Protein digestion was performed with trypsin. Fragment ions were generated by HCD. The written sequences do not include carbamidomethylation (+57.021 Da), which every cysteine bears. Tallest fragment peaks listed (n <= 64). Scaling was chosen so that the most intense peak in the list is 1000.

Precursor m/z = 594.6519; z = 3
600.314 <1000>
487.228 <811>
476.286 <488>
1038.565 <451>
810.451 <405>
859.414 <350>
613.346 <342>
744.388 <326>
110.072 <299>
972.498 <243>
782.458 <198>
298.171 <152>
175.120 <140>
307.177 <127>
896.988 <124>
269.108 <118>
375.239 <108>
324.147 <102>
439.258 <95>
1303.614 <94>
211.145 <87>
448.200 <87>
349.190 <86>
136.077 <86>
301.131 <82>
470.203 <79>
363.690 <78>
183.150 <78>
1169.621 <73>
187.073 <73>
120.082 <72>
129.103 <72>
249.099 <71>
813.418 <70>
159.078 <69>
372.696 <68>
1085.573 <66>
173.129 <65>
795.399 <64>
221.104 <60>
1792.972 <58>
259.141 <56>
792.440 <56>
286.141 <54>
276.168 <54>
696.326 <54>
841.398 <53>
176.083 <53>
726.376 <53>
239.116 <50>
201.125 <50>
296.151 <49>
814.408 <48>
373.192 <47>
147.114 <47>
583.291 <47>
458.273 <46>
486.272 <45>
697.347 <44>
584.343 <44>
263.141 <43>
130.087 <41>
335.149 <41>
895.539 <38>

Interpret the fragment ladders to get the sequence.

From precursor m/z 594.6519 and charge 3+, the neutral mass comes to 1780.934 Da.

y ladder, starting at 19.018 for water plus a proton, read from the C-terminus:
y1 175.120: +156.102 = R
y2 276.168: +101.048 = T
y3 375.239: +99.071 = V
y4 476.286: +101.047 = T
y5 613.346: +137.060 = H
y6 744.388: +131.042 = M
y7 859.414: +115.026 = D
y8 972.498: +113.084 = L/I
Beyond the last y ion, up to the whole peptide (MH+): 809.44 = an unread stretch

Series: b; read from: N-terminus; start: a proton (1.007):
b(n) 487.228: +486.221 = an unread stretch
b(n) 600.314: +113.086 = L/I
b(n) 810.451: +210.137 = perhaps L/I + P (order unknown)
b(n) 1038.565: +228.114 = perhaps D + L/I, or E + V (order unknown)

These singly charged ions give only part of the sequence: (486.221 Da)L(210.137 Da)LDMHTVTR. Any L could be I.

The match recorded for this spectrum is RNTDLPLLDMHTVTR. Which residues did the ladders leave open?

- RNTD: calculated 486.219, observed 486.221
- PL: calculated 210.137, observed 210.137
Whole peptide: calculated 1780.925 Da, measured 1780.934.

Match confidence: near certain, 99%
Annotation: [(175.120, "y1"), (276.168, "y2"), (375.239, "y3"), (476.286, "y4"), (613.346, "y5"), (307.177, "y5²⁺"), (744.388, "y6"), (372.696, "y6²⁺"), (859.414, "y7"), (972.498, "y8"), (813.418, "y14²⁺"), (487.228, "b4"), (600.314, "b5"), (349.190, "b6²⁺"), (810.451, "b7"), (1038.565, "b9"), (259.141, "y2-NH3"), (458.273, "y4-H2O"), (298.171, "y5-H2O²⁺"), (726.376, "y6-H2O"), (363.690, "y6-H2O²⁺"), (841.398, "y7-H2O"), (470.203, "b4-NH3"), (583.291, "b5-NH3"), (792.440, "b7-H2O"), (782.458, "a7"), (173.129, "int. TV-CO"), (183.150, "int. LP-CO"), (201.125, "int. TV"), (211.145, "int. LP"), (221.104, "int. HT-H2O"), (239.116, "int. HT"), (269.108, "int. MH"), (439.258, "int. DLPL"), (110.072, "H immonium")]